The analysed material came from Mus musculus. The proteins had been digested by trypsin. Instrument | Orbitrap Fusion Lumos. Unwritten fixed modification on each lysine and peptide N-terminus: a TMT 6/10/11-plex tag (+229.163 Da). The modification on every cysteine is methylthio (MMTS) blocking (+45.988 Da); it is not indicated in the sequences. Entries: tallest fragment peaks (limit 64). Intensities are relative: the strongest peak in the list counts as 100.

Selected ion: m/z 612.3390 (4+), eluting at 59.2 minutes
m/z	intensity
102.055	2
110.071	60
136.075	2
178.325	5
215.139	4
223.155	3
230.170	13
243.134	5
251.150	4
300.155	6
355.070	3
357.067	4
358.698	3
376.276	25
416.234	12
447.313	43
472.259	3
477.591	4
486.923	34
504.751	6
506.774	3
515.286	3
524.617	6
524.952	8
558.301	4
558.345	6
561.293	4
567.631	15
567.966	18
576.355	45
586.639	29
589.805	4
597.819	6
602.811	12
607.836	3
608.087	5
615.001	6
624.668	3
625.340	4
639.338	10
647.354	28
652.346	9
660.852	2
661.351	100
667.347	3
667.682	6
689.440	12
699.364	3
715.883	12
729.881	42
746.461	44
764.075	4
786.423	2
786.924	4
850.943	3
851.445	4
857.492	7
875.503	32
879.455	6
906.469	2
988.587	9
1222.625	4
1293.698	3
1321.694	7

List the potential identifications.
ADSGRYELTVHLEGLEAK (confident)

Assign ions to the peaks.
[(376.276, "y1+"), (447.313, "y2+"), (576.355, "y3+"), (689.440, "y4+"), (746.461, "y5+"), (875.503, "y6+"), (988.587, "y7+"), (416.234, "b2+"), (358.698, "b5++"), (879.455, "b6+"), (504.751, "b7++"), (561.293, "b8++"), (1222.625, "b9+"), (1321.694, "b10+"), (661.351, "b10++"), (729.881, "b11++"), (486.923, "b11+++"), (786.423, "b12++"), (524.617, "b12+++"), (850.943, "b13++"), (567.631, "b13+++"), (586.639, "b14+++"), (667.347, "b16+++"), (558.345, "y3-H2O+"), (857.492, "y6-H2O+"), (699.364, "b5-NH3+"), (602.811, "b9-H2O++"), (652.346, "b10-H2O++"), (1293.698, "a10+"), (607.836, "parent-H2O++++"), (608.087, "parent-NH3++++"), (215.139, "int. LT"), (223.155, "int. HL-CO"), (243.134, "int. EL"), (251.150, "int. HL"), (300.155, "int. LEG"), (102.055, "E immonium"), (110.071, "H immonium"), (136.075, "Y immonium"), (230.170, "whole tag"), (524.952, "b12+++ iso1"), (567.966, "b13+++ iso1"), (667.682, "b16+++ iso1"), (786.924, "b12++ iso1"), (851.445, "b13++ iso1")]

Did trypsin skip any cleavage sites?
Yes: after R5 (1 in all).

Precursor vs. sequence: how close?
That is an error of 0.0 ppm, since the calculated m/z is 612.3390.

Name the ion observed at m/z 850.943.
The peak at m/z 850.943 comes from b13++, that is, the first 13 residues (ADSGRYELTVHLE), charge 2+.